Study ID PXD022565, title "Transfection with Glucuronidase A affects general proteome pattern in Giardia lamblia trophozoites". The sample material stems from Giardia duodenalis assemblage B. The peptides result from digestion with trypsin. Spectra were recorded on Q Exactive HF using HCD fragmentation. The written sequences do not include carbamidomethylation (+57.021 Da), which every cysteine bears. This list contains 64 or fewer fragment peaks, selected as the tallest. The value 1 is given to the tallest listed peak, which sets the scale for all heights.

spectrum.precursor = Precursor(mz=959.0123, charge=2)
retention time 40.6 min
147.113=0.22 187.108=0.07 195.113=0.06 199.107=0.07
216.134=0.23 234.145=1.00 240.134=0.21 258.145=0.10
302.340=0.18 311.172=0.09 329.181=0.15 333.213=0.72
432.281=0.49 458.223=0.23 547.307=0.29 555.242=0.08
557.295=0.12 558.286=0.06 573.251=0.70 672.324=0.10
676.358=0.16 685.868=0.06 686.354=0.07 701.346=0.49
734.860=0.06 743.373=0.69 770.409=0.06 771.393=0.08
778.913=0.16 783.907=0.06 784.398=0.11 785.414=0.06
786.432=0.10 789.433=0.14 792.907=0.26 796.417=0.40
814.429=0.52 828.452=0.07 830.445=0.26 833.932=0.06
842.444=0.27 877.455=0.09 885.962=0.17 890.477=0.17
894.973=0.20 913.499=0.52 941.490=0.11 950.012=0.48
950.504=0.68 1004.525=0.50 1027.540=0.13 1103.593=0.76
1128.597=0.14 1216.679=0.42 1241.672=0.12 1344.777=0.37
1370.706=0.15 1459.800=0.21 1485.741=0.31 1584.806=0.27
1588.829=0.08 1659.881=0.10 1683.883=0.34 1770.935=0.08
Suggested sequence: KEAEDKIVNTLEDVVSK
Estimated confidence: 99%
PTMs: none | Chemical formula: C82H141N21O31 | Matched intensity: 92% | Cleavages seen: 16 of 16 | Species: Giardia duodenalis | Neutral mass: 1916.010 Da | Order not fixed by the main ion series: none
Matched peaks:
m/z 147.113: y1
m/z 187.108: int VS
m/z 216.134: y2-H2O
m/z 234.145: y2
m/z 240.134: b2-H2O
m/z 258.145: b2
m/z 311.172: b3-H2O
m/z 329.181: b3
m/z 333.213: y3
m/z 432.281: y4
m/z 458.223: b4
m/z 547.307: y5
m/z 555.242: b5-H2O
m/z 573.251: b5
m/z 676.358: y6
m/z 685.868: b12(2+)
m/z 701.346: b6
m/z 734.860: b13-NH3(2+)
m/z 743.373: b13(2+)
m/z 783.907: b14-H2O(2+)
m/z 784.398: b14-NH3(2+)
m/z 786.432: a7
m/z 789.433: y7
m/z 792.907: b14(2+)
m/z 796.417: b7-H2O
m/z 814.429: b7
m/z 830.445: y15(2+)
m/z 833.932: b15-NH3(2+)
m/z 842.444: b15(2+)
m/z 877.455: b16-NH3(2+)
m/z 885.962: b16(2+)
m/z 890.477: y8
m/z 894.973: y16(2+)
m/z 913.499: b8
m/z 950.012: prec-H2O(2+)
m/z 950.504: prec-NH3(2+)
m/z 1004.525: y9
m/z 1027.540: b9
m/z 1103.593: y10
m/z 1128.597: b10
m/z 1216.679: y11
m/z 1241.672: b11
m/z 1344.777: y12
m/z 1370.706: b12
m/z 1459.800: y13
m/z 1485.741: b13
m/z 1584.806: b14
m/z 1588.829: y14
m/z 1659.881: y15
m/z 1683.883: b15